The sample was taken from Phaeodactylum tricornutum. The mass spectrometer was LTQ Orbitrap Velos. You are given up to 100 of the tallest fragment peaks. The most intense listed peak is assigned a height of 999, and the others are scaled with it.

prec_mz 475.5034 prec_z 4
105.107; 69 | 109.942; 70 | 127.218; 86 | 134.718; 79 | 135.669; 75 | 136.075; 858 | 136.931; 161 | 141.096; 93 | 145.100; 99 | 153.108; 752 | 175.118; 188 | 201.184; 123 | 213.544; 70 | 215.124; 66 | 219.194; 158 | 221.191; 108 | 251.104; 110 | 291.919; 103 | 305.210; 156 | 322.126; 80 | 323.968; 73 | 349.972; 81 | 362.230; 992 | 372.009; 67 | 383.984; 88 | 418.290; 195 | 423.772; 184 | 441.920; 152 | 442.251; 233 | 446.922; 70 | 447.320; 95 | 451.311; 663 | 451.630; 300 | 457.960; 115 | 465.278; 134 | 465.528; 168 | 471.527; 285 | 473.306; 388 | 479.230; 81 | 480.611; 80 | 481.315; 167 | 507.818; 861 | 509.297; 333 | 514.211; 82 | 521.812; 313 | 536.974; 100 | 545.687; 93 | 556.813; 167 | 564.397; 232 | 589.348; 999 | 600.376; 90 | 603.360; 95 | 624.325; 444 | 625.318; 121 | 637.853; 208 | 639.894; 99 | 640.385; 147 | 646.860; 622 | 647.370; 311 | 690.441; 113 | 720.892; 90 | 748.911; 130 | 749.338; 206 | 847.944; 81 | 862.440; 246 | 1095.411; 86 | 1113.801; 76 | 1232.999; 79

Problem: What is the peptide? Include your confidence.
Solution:
1) (itraq8)-GFDYS(ph)VRPAAK(itraq8)	98%

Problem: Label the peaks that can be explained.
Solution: 451.31 y1, 690.44 y4, 423.77 y5(2+), 473.31 y6(2+), 556.81 y7(2+), 362.23 b1, 509.30 b2, 624.33 b3, 507.82 y7-H3PO4(2+), 589.35 y8-H3PO4(2+), 646.86 y9-H3PO4(2+), 136.08 immonium Y, 305.21 intact tag, 625.32 b3 isotope, 647.37 y9-H3PO4(2+) isotope

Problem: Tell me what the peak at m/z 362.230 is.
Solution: m/z 362.230 represents b1, namely the first residue (G), charge 1+.